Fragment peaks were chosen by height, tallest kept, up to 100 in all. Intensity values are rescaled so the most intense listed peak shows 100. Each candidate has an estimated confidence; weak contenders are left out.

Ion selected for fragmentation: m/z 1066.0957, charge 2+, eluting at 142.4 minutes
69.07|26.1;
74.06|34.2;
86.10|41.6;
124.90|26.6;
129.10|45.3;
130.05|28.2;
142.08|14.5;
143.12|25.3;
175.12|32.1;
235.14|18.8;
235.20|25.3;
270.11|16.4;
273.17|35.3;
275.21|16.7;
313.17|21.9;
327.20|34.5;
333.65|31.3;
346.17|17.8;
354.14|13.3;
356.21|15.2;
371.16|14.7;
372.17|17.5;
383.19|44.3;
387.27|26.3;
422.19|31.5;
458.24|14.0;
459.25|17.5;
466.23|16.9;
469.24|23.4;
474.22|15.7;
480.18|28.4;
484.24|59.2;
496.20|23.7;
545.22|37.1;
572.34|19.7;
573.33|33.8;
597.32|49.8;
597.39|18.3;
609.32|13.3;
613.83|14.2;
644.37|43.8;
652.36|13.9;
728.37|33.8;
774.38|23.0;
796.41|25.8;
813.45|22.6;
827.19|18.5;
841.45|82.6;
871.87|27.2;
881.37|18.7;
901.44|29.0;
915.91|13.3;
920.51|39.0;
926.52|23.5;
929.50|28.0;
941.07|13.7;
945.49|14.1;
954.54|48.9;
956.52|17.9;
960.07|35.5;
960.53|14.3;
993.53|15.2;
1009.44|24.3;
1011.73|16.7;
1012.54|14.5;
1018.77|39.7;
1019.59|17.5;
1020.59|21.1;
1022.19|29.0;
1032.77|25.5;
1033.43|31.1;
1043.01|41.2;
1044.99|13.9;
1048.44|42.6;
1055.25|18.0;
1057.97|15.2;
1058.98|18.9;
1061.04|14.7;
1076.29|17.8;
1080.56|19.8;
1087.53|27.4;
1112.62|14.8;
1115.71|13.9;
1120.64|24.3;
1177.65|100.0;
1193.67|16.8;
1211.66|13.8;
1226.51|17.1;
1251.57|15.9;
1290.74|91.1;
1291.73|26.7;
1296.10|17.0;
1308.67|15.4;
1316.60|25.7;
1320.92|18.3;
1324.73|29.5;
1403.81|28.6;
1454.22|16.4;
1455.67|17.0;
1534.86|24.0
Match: LPGDTLMILGTVIYAADLVR
Assignment confidence: high
Competing matches: none
PTMs: none
Mass error: +0.5 ppm
Intensity explained: 36%
Protein: Cytochrome B (norB, I3R6L7)
Protein's organism: Haloferax mediterranei
Measured neutral mass: 2130.177 Da
Labelled peaks: imm(T) 74.06, imm(L/I) 86.10, y1 175.12, b4 383.19, y3 387.27, b5-H2O 466.23, b5 484.24, y5 573.33, b6 597.32, y6 644.37, b7 728.37, b8 841.45, y8 920.51, b9 954.54, b10-H2O 993.53, y9 1019.59, y9 iso1 1020.59, b11 1112.62, y10 1120.64, y11 1177.65, b12-H2O 1193.67, b12 1211.66, y12 1290.74, y13 1403.81, y14 1534.86

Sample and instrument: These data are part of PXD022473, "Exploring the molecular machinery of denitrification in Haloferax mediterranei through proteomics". In terms of species, the sample is from Haloferax mediterranei ATCC 33500. Digest: trypsin. Spectra were acquired by CID fragmentation.